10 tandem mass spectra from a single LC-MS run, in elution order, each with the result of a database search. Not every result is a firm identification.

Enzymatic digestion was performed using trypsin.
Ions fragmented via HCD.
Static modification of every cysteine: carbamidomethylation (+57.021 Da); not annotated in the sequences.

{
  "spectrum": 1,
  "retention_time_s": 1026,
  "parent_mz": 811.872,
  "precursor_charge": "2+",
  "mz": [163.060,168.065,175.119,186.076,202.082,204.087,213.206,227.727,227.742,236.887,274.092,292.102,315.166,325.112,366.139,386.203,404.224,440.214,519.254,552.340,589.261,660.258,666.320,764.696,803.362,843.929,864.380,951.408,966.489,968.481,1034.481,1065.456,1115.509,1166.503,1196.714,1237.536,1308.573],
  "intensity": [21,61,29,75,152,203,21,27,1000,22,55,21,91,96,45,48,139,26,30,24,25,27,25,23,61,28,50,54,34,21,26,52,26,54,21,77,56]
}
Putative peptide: SNIAATNSGSNSN(+0.98)GATR
Conf.: very high
Chemical formula: C61H103N23O29
Calculated mass: 1621.7292 Da
Cleavages seen: 10 of 16
Peak labels: y1 +R = 175.119, y4 +GAT = 404.224, y5 +N(+0.98) = 519.254, y9 = 864.380, y10 +S = 951.408, y11 +N = 1065.456, y12 +T = 1166.503, y13 +A = 1237.536, y14 +A = 1308.573, b2 +SN = 202.082, b3 +I = 315.166, b4 +A = 386.203, y6-NH3 = 589.261, b5-NH3 = 440.214, precursor-NH3++ = 803.362

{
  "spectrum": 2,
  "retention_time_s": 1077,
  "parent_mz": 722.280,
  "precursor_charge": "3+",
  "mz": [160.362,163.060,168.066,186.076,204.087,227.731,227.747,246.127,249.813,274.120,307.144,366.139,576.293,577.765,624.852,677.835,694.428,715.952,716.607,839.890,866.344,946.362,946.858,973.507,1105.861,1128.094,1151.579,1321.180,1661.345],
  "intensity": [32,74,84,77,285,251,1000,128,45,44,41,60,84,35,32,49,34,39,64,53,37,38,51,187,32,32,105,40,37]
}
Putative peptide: CLCNAGHEEQNGECQACK
Conf.: low
Peak labels: y2 +CK = 307.144, y15++ = 866.344, y16++ +C = 946.362, b2 +CL = 274.120, a2 = 246.127, precursor-NH3+++ = 716.607, y16++ iso1 = 946.858

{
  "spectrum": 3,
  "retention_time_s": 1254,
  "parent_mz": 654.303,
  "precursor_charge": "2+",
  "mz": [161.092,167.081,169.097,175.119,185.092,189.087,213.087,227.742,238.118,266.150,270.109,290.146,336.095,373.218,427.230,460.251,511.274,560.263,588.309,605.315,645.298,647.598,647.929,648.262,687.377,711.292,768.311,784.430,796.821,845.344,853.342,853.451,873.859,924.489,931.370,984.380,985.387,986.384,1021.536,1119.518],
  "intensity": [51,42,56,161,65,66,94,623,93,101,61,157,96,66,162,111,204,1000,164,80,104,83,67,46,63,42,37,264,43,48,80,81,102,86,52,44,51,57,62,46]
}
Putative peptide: STPAS(+79.97)PVQSPTR
Conf.: very high
Chemical formula: C51H87N16O22P
Calculated mass: 1306.5918 Da
Cleavages seen: 7 of 11
Peak labels: y1 +R = 175.119, y3 +PT = 373.218, y4 +S = 460.251, y5 +Q = 588.309, y6 +V = 687.377, y7 +P = 784.430, y10 +PAS(+79.97) = 1119.518, y10++ = 560.263, b2 +ST = 189.087, y8-H3PO4 = 853.451, y8-H3PO4++ = 427.230, y9-H3PO4 = 924.489, y10-H3PO4 = 1021.536, y10-H3PO4++ = 511.274, a2 = 161.092, precursor-H3PO4++ = 605.315, precursor-H2O++ = 645.298, internal SP-H2O = 167.081, internal PA = 169.097, internal SP = 185.092, internal PAS(+79.97) = 336.095

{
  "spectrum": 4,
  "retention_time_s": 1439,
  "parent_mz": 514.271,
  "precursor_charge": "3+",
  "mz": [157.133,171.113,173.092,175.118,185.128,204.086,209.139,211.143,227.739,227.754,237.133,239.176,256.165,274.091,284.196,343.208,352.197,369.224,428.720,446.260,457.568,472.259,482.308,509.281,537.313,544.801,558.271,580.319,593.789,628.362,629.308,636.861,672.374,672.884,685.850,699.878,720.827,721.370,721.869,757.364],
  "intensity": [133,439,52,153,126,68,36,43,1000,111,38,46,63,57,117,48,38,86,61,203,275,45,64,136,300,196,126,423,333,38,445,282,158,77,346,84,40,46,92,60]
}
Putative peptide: VALAAGS(+79.97)PTRPPPAR
Conf.: high
Chemical formula: C64H110N21O21P
Calculated mass: 1539.7923 Da
Cleavages seen: 9 of 14
Peak labels: y1 +R = 175.118, y3 +PA = 343.208, y5 +PP = 537.313, y8++ +PTR = 446.260, y10++ +GS(+79.97) = 558.271, y11++ +A = 593.789, y12++ +A = 629.308, y13++ +L = 685.850, y13+++ = 457.568, y14++ +A = 721.370, b2 +VA = 171.113, b3 +L = 284.196, y10-H3PO4++ = 509.281, y11-H3PO4++ = 544.801, y12-H3PO4++ = 580.319, y13-H3PO4++ = 636.861, y14-H3PO4++ = 672.374, internal AL-CO = 157.133, internal AL = 185.128, internal ALA = 256.165

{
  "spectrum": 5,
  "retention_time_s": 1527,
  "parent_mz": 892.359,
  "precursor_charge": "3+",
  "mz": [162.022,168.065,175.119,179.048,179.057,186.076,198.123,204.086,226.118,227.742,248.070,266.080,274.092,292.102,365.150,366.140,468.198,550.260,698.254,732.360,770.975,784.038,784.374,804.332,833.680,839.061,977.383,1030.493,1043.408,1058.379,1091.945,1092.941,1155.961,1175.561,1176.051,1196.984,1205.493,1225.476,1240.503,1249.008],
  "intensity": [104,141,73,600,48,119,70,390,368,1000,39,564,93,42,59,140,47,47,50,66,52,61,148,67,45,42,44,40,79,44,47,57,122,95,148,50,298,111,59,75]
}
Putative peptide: PQPCTHSDSSEGMGQVNHTMEVSC
Conf.: low
Peak labels: y1 +C = 179.048, y2 +S = 266.080, y3 +V = 365.150, y8 = 977.383, y22++ = 1225.476, b2 +PQ = 226.118, b21++ = 1155.961, b22++ +V = 1205.493, b23++ +S = 1249.008, y2-H2O = 248.070, b22-NH3++ = 1196.984, b23-NH3++ = 1240.503, a2 = 198.123, internal PCTHSD = 698.254

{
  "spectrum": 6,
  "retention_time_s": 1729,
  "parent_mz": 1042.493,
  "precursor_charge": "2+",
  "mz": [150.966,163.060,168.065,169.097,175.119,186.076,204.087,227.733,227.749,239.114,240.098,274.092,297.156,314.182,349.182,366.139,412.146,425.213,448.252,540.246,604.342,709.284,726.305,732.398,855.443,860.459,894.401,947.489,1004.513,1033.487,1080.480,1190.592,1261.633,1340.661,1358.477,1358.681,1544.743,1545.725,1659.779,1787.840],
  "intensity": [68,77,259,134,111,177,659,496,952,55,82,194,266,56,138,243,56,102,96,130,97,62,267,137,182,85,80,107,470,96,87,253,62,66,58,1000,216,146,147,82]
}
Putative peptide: PAQQDGEPAWGSGAGAGVVSSR
Conf.: very high
Chemical formula: C87H134N28O32
Calculated mass: 2082.9719 Da
Cleavages seen: 15 of 21
Peak labels: y1 +R = 175.119, y3 +SS = 349.182, y4 +V = 448.252, y6 +GV = 604.342, y8 +GA = 732.398, y10 +GA = 860.459, y11 +S = 947.489, y12 +G = 1004.513, y13 +W = 1190.592, y14 +A = 1261.633, y15 +P = 1358.681, y17 +GE = 1544.743, y18 +D = 1659.779, y19 +Q = 1787.840, b2 +PA = 169.097, b3 +Q = 297.156, b4 +Q = 425.213, b5 +D = 540.246, b7 +GE = 726.305, b9 +PA = 894.401, b10 +W = 1080.480, y15-H2O = 1340.661, b7-NH3 = 709.284, precursor-H2O++ = 1033.487

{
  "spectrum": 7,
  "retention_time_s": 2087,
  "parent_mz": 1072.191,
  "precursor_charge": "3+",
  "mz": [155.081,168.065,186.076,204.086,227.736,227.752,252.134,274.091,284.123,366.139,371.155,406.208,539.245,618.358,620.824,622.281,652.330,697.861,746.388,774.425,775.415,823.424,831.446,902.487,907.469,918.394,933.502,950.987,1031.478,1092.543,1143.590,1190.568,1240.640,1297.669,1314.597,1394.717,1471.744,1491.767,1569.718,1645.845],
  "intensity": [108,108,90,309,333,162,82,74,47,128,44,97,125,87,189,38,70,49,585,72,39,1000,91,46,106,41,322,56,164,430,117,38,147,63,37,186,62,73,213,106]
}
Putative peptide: VVT(+79.97)PPAASDIPADSPAPGPPGPPGSAGPPGPPGPR
Conf.: moderate
Other contenders: VVTPPAAS(+79.97)DIPADSPAPGPPGPPGSAGPPGPPGPR (very low)
The site of the modification is ambiguous.
Peak labels (first sequence): y8 = 774.425, y9 +G = 831.446, y10 +A = 902.487, y13 +PGS = 1143.590, y14 +P = 1240.640, y14++ = 620.824, y15 +G = 1297.669, y16 +P = 1394.717, y16++ = 697.861, y17 +P = 1491.767, y17++ = 746.388, y19 +PG = 1645.845, y19++ = 823.424, y21++ +PA = 907.469, y22++ +S = 950.987, y25++ +PAD = 1092.543, b9 = 918.394, b10 +I = 1031.478, b13 +PAD = 1314.597, b16 +SPA = 1569.718, b7-H3PO4 = 618.358, b10-H3PO4 = 933.502, b16-H3PO4 = 1471.744, internal PG = 155.081, internal PGP = 252.134, internal PAD = 284.123, internal PADS = 371.155, internal PGPPG = 406.208, internal PPAASD = 539.245

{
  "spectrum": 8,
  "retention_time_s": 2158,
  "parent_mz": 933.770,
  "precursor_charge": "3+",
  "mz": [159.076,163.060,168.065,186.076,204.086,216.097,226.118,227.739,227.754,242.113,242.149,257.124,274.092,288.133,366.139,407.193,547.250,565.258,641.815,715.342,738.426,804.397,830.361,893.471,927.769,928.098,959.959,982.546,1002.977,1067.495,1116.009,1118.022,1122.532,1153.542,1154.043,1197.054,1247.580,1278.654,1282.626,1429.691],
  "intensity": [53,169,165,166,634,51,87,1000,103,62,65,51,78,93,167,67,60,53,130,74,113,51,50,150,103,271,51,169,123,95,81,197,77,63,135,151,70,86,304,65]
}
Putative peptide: ASFTSATESTTANTFPLLEDHTSENK
Conf.: high
Chemical formula: C119H183N31O47
Calculated mass: 2798.2883 Da
Cleavages seen: 11 of 25
Peak labels: y6 = 715.342, y7 +D = 830.361, y11 = 1282.626, y11++ = 641.815, y12 +F = 1429.691, y18++ = 1002.977, y19++ +E = 1067.495, y20++ +T = 1118.022, y21++ +A = 1153.542, y22++ +S = 1197.054, y23++ +T = 1247.580, b2 +AS = 159.076, b4 +FT = 407.193, b6 +SA = 565.258, b3-H2O = 288.133, b6-H2O = 547.250, precursor-H2O+++ = 927.769, precursor-NH3+++ = 928.098, y21++ iso1 = 1154.043

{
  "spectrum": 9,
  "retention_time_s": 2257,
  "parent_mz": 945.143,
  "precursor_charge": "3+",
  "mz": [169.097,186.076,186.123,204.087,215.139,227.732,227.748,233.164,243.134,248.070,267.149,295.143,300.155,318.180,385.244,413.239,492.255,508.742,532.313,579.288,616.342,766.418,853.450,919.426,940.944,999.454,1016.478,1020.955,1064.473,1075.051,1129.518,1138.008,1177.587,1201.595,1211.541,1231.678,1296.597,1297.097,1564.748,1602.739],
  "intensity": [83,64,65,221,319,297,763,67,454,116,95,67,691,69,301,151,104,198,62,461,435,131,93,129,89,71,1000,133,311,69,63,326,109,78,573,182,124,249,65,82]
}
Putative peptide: QDALWISTSSAGAGGAEPPALSPAPASPAR
Conf.: low
Peak labels: y8 = 766.418, y9 +S = 853.450, y13 = 1231.678, y13++ = 616.342, b17 = 1602.739

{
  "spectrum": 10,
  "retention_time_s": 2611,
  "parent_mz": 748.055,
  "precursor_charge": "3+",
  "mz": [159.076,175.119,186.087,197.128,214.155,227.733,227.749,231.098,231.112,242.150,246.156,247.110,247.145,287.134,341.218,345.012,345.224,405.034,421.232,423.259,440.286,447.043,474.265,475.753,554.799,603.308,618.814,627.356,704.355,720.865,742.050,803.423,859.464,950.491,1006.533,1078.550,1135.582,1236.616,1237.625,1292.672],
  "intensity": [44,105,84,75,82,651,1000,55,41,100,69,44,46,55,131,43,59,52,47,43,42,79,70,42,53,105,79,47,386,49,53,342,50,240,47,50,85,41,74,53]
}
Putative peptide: QLVVFGASGFTGQFVTEEVAR
Conf.: very high
Chemical formula: C102H156N26O31
Calculated mass: 2241.1430 Da
Cleavages seen: 16 of 20
Peak labels: y1 +R = 175.119, y2 +A = 246.156, y3 +V = 345.224, y4 +E = 474.265, y5 +E = 603.308, y6 +T = 704.355, y7 +V = 803.423, y8 +F = 950.491, y8++ = 475.753, y9 +Q = 1078.550, y10 +G = 1135.582, y11 +T = 1236.616, y11++ = 618.814, y13++ +GF = 720.865, b2 +QL = 242.150, b3 +V = 341.218, b4 +V = 440.286, b9 = 859.464, b10 +F = 1006.533, b13 +TGQ = 1292.672, b4-NH3 = 423.259, a2 = 214.155, precursor-H2O+++ = 742.050, internal AS = 159.076, internal GQ = 186.087, internal TE = 231.098, internal VF = 247.145, internal TGQ = 287.134